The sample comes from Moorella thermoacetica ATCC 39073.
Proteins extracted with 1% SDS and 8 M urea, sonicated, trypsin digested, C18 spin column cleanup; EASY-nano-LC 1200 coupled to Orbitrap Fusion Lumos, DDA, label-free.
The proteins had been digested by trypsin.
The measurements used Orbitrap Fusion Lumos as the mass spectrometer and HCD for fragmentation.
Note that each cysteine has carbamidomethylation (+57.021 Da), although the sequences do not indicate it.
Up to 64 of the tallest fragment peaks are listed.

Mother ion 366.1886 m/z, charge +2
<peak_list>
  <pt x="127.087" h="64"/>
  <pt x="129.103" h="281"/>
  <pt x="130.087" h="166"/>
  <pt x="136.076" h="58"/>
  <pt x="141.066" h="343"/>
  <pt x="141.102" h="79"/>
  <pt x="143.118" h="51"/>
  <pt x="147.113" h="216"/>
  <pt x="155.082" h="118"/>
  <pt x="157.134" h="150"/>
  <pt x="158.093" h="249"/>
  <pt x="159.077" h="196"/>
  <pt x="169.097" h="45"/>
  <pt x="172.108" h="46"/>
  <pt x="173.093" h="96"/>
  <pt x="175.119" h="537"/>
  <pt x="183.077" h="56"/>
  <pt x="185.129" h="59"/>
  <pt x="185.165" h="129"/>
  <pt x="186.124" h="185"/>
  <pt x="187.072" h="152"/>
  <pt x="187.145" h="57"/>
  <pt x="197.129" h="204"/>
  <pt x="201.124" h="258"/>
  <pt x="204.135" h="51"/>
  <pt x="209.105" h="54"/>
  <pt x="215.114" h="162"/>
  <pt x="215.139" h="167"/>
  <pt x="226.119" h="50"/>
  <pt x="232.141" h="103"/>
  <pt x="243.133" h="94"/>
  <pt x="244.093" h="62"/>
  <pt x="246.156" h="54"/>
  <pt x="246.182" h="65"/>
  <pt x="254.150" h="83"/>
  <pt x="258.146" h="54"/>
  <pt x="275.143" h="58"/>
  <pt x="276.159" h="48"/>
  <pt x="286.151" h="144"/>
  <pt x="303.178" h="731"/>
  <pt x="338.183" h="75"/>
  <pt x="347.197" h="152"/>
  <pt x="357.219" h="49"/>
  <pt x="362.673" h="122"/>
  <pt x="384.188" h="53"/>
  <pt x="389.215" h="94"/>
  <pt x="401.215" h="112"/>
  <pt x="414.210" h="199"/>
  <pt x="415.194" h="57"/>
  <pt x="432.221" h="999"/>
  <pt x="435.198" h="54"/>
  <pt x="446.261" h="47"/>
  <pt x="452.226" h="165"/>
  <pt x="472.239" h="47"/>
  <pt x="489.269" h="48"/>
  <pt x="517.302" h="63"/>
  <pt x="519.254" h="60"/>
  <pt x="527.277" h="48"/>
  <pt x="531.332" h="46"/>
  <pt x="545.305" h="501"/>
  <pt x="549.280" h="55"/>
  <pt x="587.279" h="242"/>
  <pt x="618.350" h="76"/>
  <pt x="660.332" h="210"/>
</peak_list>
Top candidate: ADIEAGR (confident)
Modified residues: none
Chemical formula: C29H50N10O12
Precursor mass error: +2.3 ppm
Share of listed intensity explained: 48%
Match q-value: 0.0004
Ions assigned: 175.119 y1 | 232.141 y2 | 303.178 y3 | 432.221 y4 | 545.305 y5 | 660.332 y6 | 187.072 b2 | 158.093 y1-NH3 | 215.114 y2-NH3 | 286.151 y3-NH3 | 414.210 y4-H2O | 415.194 y4-NH3 | 159.077 a2 | 215.139 int. IE-CO | 243.133 int. IE